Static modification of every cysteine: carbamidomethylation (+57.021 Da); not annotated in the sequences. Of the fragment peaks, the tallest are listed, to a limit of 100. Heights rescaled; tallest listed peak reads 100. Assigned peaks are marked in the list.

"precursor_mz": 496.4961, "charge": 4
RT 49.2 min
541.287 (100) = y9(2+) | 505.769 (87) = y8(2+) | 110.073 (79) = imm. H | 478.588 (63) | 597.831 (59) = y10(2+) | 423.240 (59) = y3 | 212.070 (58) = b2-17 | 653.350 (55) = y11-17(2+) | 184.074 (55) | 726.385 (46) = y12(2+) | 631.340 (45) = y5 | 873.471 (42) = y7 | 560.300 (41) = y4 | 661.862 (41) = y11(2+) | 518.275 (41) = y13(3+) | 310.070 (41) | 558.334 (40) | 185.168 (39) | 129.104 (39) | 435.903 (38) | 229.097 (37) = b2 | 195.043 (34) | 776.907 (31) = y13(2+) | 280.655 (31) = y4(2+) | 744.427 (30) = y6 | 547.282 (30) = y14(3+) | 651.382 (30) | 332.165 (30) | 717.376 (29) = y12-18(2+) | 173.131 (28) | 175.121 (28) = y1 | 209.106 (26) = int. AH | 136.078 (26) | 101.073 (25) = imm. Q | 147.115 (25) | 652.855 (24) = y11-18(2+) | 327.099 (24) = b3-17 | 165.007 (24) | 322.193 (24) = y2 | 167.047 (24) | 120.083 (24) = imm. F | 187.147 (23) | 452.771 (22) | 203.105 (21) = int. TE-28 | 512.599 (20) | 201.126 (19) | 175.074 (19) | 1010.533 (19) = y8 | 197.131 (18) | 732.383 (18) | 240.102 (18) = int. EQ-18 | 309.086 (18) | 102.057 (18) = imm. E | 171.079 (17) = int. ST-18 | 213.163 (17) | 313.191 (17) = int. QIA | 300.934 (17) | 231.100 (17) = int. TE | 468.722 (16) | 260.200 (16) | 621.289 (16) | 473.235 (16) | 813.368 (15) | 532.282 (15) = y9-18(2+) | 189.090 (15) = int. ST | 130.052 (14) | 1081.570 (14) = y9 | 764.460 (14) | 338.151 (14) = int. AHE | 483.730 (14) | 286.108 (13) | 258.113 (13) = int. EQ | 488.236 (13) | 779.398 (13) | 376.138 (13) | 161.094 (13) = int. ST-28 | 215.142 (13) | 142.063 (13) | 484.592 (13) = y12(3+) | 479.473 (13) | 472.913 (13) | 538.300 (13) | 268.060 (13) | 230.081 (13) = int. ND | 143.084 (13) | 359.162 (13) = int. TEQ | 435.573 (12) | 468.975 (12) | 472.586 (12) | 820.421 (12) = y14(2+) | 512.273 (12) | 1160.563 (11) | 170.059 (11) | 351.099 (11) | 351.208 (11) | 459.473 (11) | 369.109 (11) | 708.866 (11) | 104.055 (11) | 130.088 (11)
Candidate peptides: {"NNDSTEQIAHELAHTFR": "confident"}
Molecular formula: C83H127N27O30
Calculated monoisotopic mass: 1981.9242 Da
Precursor error: +15.6 ppm
Explained intensity: 55%
Bond coverage: 15 of 16
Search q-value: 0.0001
Taxon: Brochothrix thermosphacta
Neutral mass: 1981.955 Da
Order not shown by the fragments: none

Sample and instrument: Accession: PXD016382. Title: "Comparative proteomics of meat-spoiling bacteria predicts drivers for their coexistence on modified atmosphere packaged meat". Experimental condition: material: bacterial cells; medium: meat simulation medium; time: exponential growth phase. The peptides result from digestion with trypsin. Note that the data were acquired on Q Exactive HF-X with HCD fragmentation.